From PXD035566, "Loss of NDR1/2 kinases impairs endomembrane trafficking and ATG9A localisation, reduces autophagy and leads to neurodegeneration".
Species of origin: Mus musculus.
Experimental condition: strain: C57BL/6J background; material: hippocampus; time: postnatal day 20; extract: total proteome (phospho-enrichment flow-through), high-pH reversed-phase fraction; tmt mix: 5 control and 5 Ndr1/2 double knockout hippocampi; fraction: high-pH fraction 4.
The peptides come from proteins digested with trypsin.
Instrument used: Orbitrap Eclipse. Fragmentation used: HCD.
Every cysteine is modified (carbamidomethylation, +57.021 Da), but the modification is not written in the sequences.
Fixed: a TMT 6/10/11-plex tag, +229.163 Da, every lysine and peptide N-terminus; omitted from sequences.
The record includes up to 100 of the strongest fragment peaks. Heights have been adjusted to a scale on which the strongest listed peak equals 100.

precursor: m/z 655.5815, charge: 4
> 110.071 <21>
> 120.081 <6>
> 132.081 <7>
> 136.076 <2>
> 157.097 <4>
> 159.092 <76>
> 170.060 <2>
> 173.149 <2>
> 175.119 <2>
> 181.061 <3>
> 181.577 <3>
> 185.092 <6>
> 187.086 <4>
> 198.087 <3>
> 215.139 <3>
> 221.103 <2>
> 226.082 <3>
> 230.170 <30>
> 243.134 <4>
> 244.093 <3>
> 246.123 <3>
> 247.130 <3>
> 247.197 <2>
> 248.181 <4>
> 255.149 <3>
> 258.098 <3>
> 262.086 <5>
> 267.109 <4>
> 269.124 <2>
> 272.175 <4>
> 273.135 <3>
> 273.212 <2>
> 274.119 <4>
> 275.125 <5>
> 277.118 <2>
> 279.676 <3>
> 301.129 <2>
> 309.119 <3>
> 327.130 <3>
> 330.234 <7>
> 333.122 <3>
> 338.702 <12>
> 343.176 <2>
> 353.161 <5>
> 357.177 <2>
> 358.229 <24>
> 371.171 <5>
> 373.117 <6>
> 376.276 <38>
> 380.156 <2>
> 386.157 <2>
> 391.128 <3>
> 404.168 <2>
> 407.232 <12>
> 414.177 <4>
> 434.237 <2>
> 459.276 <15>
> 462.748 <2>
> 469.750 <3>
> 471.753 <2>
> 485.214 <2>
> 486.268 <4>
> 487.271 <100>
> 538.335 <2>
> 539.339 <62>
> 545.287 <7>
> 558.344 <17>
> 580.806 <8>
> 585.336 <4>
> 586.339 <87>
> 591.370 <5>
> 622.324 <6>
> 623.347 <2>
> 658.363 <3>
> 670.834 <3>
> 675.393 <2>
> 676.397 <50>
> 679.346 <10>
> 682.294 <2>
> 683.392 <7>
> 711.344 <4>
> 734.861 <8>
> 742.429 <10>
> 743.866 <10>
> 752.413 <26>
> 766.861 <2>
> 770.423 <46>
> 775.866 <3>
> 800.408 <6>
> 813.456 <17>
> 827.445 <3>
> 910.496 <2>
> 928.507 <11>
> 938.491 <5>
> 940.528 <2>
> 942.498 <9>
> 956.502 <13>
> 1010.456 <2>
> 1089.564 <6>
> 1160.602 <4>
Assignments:
376.276,y1
539.339,y2
676.397,y3
338.702,y3++
813.456,y4
407.232,y4++
942.498,y5
471.753,y5++
1089.564,y6
545.287,y6++
1160.602,y7
580.806,y7++
711.344,y9++
775.866,y10++
358.229,b1
487.271,b2
586.339,b3
683.392,b4
770.423,b5
956.502,b6
462.748,y5-H2O++
679.346,y9-CH4SO++
743.866,y10-CH4SO++
766.861,y10-H2O++
752.413,b5-H2O
938.491,b6-H2O
330.234,a1
459.276,a2
558.344,a3
742.429,a5
928.507,a6
157.097,int PS-CO
185.092,int PS
215.139,int LE-CO
226.082,int EN-H2O
243.134,int LE
244.093,int EN
246.123,int SW-CO
247.130,int HH-CO
262.086,int NM(ox)
267.109,int EH
273.135,int HY-CO
274.119,int SW
275.125,int HH
277.118,int FE
301.129,int HY
333.122,int NM(ox)A
353.161,int PSW-H2O
357.177,int LEN
371.171,int PSW
373.117,int ENM(ox)-H2O
386.157,int EHH-H2O
391.128,int ENM(ox)
404.168,int EHH
414.177,int FEH
485.214,int AFEH
110.071,immonium H
120.081,immonium F
136.076,immonium Y
159.092,immonium W
230.170,tag ion
Peptide candidates: {"QEVPSWLENM(ox)AFEHHYK": "near certain"}
PTMs: oxidation on M10; Elemental formula: C114[13C]8H177N27[15N]2O33S; Mass error: -0.9 ppm; Bond coverage: 15 of 16; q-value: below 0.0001; Precursor neutral mass: 2618.297 Da